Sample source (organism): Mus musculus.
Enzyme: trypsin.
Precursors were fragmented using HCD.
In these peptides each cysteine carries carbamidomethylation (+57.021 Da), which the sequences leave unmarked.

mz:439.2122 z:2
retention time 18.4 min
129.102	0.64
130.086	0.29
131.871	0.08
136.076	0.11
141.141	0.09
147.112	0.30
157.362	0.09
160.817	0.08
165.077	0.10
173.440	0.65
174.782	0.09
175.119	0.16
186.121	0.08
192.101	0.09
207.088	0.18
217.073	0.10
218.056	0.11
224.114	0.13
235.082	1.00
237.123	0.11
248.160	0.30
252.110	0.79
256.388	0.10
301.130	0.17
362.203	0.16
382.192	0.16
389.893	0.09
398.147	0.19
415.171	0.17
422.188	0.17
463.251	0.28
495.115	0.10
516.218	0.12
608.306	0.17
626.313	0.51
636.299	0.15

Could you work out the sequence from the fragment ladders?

In neutral form, the 2+ precursor at m/z 439.2122 has a mass of 876.410 Da.

y ladder (C-terminus first), start = water + proton (19.018):
y1 147.112: +128.094 = K
y2 248.160: +101.048 = T
y3 362.203: +114.043 = N
y4 463.251: +101.048 = T
y5 626.313: +163.062 = Y
Last y ion to whole peptide (MH+): 251.10 = possibly H + N

b ions, from the N-terminus, starting at a proton (1.007):
b2 252.110: +251.103 = possibly H + N
b3 415.171: +163.061 = Y
b4 516.218: +101.047 = T
Whole peptide (MH+, less water) minus the last b ion: 343.19 = a gap of unknown composition

The steps fix [gap 251.103]YTNTK, where a mass stands for residues that they leave open.

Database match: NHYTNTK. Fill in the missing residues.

NH accounts for the 251.103 gap (calc. 251.102).
Peptide mass: 876.409 Da (calculated).

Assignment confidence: confident
Ion assignments:
mz,ion
235.082,b2-NH3
252.110,b2
129.102,y1-H2O
626.313,y5
147.112,y1
248.160,y2
130.086,y1-NH3
463.251,y4
398.147,b3-NH3
415.171,b3
608.306,y5-H2O
301.130,int. HY
362.203,y3
382.192,y6²⁺
224.114,a2
516.218,b4
136.076,immonium Y